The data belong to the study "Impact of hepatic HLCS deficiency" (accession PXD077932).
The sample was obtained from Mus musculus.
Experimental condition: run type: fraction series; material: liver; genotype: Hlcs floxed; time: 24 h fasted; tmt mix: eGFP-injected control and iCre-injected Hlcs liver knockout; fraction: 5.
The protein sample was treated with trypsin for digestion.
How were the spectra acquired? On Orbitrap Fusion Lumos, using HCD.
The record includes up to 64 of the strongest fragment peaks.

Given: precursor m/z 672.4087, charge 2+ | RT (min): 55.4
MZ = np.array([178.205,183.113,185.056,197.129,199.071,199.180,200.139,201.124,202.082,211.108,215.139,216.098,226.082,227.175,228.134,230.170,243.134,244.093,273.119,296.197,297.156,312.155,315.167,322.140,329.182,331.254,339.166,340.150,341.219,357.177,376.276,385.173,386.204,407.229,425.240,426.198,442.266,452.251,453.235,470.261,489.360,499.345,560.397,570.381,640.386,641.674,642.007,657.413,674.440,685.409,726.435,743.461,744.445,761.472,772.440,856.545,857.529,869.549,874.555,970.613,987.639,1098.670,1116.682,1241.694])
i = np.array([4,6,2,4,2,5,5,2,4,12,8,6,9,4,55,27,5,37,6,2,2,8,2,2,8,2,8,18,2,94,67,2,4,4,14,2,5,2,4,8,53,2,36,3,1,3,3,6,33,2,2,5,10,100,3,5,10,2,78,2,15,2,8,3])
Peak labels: 183.113: internal LS-18, 199.180: internal IL-28, 200.139: a2, 201.124: internal LS, 202.082: internal SN, 211.108: b2-17, 215.139: internal EI-28, 216.098: internal NE-28, 226.082: internal NE-18, 227.175: internal IL, 228.134: b2, 230.170: intact tag, 243.134: internal EI, 244.093: internal NE, 273.119: internal SNA, 297.156: internal LSN-18, 315.167: internal LSN, 329.182: a3, 339.166: b3-18, 340.150: b3-17, 357.177: b3, 376.276: y1, 386.204: internal LSNA, 442.266: a4, 452.251: b4-18, 453.235: b4-17, 470.261: b4, 489.360: y2, 560.397: y3, 657.413: y4-17, 674.440: y4, 743.461: y5-18, 744.445: y5-17, 761.472: y5, 856.545: y6-18, 857.529: y6-17, 874.555: y6, 970.613: y7-17, 987.639: y7, 1098.670: y8-18, 1116.682: y8
Rank 1: INEILSNALK(+229.16)
Assignment confidence: very high
PTMs: a TMT 6/10/11-plex tag on K10 | Theoretical neutral mass: 1342.8023 Da | Mass error: +0.4 ppm | Share of listed intensity explained: 92% | Backbone bonds with an ion: 8 of 9 | Protein: Heterogeneous nuclear ribonucleoprotein M (Hnrnpm, Q9D0E1) | Position in protein: 371-380 | Species: Mus musculus | Precursor neutral mass: 1342.803 Da | Residues whose order the peaks leave open: I1-N2